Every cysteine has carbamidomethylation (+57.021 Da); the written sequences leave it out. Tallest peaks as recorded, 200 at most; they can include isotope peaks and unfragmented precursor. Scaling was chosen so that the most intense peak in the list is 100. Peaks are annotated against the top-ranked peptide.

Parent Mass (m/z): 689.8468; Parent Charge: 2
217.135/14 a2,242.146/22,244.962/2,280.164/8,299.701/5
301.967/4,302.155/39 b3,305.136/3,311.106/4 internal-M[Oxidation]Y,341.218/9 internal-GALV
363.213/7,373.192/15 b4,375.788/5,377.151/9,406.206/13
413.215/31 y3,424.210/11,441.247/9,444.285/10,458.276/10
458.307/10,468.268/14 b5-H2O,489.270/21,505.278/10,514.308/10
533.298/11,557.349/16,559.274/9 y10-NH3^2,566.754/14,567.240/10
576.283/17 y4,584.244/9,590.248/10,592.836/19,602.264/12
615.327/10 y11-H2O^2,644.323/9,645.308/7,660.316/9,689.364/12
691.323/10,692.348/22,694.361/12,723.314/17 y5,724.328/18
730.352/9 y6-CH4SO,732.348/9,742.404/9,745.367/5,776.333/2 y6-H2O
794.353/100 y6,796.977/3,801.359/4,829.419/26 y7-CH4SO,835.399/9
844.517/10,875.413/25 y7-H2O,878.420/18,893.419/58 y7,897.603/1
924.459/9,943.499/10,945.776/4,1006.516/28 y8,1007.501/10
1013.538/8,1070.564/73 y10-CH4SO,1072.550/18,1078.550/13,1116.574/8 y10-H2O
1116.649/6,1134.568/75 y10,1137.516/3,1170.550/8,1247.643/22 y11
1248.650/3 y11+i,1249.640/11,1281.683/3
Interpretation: MLGALVAM[Oxidation]YEHK (prob. 0.99)
Modified residues: oxidation on M8 | Molecular formula: C61H99N15O17S2 | Calculated monoisotopic mass: 1377.6785 Da | Mass error: +0.4 ppm | Cleavages seen: 9 of 11 | From protein: Glucose-6-phosphate isomerase (GPI, P06744) | Protein positions: 486-497 | Species: Homo sapiens | Neutral mass: 1377.679 Da | Cleavage: one end was not made by the enzyme | Order not shown by the fragments: E10-K12

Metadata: Sample species: Homo sapiens. The digest was prepared with trypsin. Mass spectrometer used: timsTOF Pro. Charge deconvolution was applied to those fragments whose charge was readable.